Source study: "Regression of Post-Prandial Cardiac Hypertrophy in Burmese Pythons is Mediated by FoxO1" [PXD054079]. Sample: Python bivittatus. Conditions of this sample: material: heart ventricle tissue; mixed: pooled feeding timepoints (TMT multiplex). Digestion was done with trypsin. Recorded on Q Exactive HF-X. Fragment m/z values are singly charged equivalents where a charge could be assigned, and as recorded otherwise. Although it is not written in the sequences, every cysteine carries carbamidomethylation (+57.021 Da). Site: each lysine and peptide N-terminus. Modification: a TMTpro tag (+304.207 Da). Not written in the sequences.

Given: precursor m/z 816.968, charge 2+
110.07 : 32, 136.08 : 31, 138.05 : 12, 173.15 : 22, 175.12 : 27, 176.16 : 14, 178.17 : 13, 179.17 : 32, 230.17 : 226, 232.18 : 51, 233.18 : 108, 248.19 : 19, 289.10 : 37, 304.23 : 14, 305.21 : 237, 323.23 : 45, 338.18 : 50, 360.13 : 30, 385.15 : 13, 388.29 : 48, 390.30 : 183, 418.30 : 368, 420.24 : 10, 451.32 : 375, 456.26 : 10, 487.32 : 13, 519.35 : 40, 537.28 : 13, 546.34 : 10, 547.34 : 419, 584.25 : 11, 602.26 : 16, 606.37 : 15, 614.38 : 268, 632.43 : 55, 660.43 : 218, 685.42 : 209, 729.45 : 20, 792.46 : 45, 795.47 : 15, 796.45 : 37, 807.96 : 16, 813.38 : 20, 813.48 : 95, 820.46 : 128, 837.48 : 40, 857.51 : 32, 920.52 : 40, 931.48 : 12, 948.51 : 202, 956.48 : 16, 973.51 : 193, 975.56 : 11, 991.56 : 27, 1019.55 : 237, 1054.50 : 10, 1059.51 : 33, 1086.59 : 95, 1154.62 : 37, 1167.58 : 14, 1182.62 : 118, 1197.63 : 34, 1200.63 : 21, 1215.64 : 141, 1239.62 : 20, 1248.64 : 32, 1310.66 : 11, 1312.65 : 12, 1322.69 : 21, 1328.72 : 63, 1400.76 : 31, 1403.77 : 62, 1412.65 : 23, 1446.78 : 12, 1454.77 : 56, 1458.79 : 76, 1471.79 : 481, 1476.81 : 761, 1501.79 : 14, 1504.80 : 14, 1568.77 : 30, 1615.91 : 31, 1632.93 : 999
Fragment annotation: 451.32 = y1 +K, 614.38 = y2 +Y, 685.42 = y3 +A, 813.48 = y4 +Q, 973.51 = y5 +C, 1086.59 = y6 +I, 1215.64 = y7 +E, 418.30 = b1 +I, 547.34 = b2 +E, 660.43 = b3 +I, 820.46 = b4 +C, 948.51 = b5 +Q, 1019.55 = b6 +A, 1182.62 = b7 +Y, 795.47 = y4-H2O, 796.45 = y4-NH3, 956.48 = y5-NH3, 1197.63 = y7-H2O, 390.30 = a1, 519.35 = a2, 632.43 = a3, 792.46 = a4, 920.52 = a5, 991.56 = a6, 1154.62 = a7, 807.96 = prec-H2O++, 1632.93 = prec, 289.10 = int(CQ), 360.13 = int(CQA), 136.08 = immonium Y, 305.21 = whole tag
Assignment: IEICQAYK
Posterior probability: 99%
Alternative assignments: none found
Calculated monoisotopic mass: 1631.9202 Da
Matched intensity: 64%
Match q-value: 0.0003
Source protein: Annexin (LOC103063232, A0A9F2REI1)
Position in protein: 56-63
Taxon: Python bivittatus
Order taken from the database: none